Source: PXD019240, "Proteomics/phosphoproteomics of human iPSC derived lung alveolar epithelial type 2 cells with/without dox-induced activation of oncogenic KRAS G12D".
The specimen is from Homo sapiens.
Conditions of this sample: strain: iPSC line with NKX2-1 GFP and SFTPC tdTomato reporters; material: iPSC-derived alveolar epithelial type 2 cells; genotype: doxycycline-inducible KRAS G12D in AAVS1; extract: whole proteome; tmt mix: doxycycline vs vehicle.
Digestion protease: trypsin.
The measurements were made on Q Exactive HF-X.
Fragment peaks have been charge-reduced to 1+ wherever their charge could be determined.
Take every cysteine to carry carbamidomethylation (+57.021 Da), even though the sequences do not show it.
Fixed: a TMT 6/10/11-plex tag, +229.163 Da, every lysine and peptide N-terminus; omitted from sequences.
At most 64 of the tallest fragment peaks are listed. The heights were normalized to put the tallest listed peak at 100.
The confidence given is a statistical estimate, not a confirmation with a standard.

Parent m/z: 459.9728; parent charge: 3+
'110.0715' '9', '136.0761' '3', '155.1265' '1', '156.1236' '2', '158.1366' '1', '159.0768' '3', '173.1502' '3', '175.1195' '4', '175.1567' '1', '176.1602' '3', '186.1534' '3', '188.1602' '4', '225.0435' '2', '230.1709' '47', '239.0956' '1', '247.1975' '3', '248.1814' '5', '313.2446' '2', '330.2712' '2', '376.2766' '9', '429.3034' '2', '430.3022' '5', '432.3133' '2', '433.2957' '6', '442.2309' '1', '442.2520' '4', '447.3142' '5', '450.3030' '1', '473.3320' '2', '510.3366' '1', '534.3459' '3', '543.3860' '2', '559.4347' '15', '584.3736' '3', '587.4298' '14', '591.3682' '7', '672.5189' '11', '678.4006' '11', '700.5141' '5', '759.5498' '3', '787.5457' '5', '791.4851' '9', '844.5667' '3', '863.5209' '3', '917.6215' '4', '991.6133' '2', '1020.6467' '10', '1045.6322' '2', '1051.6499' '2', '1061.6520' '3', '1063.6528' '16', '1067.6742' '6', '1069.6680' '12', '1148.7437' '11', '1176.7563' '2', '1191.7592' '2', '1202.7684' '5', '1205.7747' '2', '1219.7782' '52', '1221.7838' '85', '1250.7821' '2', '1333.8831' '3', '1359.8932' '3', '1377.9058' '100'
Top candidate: KISGTGK
Confidence in the match: 99%
Modified residues: only the fixed ones; Chemical formula: C53[13C]12H115N12[15N]3O16; Intensity explained: 45%; Bond coverage: 6 of 6; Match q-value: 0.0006; From protein: Nucleolar protein 58 (NOP58, Q9Y2X3); Precursor neutral mass: 1376.897 Da; Residues whose order the peaks leave open: none
Assigned peaks: {"230.17": "intact tag", "376.28": "y1", "433.30": "y2", "534.35": "y3", "559.43": "a1", "587.43": "b1", "591.37": "y4", "672.52": "a2", "678.40": "y5", "700.51": "b2", "759.55": "a3", "787.55": "b3", "791.49": "y6", "844.57": "b4", "1377.91": "precursor"}